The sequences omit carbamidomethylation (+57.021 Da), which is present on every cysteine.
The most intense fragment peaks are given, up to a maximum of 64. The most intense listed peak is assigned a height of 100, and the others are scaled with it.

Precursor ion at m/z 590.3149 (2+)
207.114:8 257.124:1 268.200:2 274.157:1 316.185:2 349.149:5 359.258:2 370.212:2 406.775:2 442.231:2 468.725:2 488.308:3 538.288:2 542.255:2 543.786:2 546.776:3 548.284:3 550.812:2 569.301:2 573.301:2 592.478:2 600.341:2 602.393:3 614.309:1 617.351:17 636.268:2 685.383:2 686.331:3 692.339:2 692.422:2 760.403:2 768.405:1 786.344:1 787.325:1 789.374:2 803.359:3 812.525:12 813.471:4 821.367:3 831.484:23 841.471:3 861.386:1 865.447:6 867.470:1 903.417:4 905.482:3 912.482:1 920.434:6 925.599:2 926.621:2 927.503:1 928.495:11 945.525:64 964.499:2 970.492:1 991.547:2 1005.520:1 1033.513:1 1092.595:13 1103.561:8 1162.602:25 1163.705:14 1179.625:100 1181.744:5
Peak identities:
y4 488.308
y5 +E 617.351
y6 +K(hib) 831.484
y7 +N 945.525
y8 +F 1092.595
b3 +SFN 349.149
b6 +K(hib)EE 821.367
b7 +V 920.434
b8 +L 1033.513
y6-H2O 813.471
y7-NH3 928.495
y8-NH3(2+) 538.288
b6-H2O 803.359
b7-NH3 903.417
a2 207.114
a8 1005.520
parent 1179.625
Interpretation: SFNK(hib)EEVLK
How sure: 0.90
Modified residues: hydroxyisobutyrylation on K4
Error: -2.6 ppm
Explained intensity: 65%
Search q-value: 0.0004
Protein match: T-cell-specific guanine nucleotide triphosphate-binding protein 1 (Tgtp1, Q62293)
Protein positions: 186-194
Measured neutral mass: 1178.615 Da
Order not fixed by the main ion series: none

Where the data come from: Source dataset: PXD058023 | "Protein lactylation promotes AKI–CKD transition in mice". Sample organism: Mus musculus. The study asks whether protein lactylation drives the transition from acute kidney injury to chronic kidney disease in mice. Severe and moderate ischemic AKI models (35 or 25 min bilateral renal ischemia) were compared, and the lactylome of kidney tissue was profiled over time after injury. Sample conditions: material: kidney. The digestion used trypsin. The measurements were made on timsTOF Pro. Fragments with a clear isotope pattern were recalculated as singly charged ions.